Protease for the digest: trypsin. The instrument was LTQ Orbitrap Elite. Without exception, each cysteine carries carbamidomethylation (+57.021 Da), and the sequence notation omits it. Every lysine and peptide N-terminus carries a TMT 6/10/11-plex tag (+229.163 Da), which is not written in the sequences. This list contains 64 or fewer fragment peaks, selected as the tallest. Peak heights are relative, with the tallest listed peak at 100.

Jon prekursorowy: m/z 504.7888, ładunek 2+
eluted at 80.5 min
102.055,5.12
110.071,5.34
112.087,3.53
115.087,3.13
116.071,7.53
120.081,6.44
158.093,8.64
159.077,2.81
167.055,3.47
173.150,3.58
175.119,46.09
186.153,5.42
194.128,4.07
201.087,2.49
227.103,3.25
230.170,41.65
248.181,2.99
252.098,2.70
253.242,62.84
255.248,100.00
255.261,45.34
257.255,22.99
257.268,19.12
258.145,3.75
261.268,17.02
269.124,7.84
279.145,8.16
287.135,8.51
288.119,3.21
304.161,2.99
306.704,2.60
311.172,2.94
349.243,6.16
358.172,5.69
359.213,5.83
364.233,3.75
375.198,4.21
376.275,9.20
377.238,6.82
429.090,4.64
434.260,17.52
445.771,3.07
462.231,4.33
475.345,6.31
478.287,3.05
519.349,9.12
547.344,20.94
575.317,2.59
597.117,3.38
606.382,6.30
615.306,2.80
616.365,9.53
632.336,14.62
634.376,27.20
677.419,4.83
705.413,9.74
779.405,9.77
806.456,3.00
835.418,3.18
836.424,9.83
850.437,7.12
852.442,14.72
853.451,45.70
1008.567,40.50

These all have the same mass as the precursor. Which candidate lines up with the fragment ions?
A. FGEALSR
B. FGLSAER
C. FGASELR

B

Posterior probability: 99%
Peak identities:
mz,ion
175.119,y1
230.170,whole tag
1008.567,precursor
634.376,b4
547.344,b3
434.260,b2
632.336,y6
705.413,b5
616.365,b4-H2O
519.349,a3
158.093,y1-NH3
287.135,y2-NH3
377.238,b1
120.081,Imm-F
606.382,a4
349.243,a1
358.172,y3-NH3
102.055,Imm-E
677.419,a5
462.231,y4
375.198,y3
258.145,internal GLS
112.087,Imm-R-NH3
288.119,internal SAE
304.161,y2
615.306,y6-NH3
575.317,y5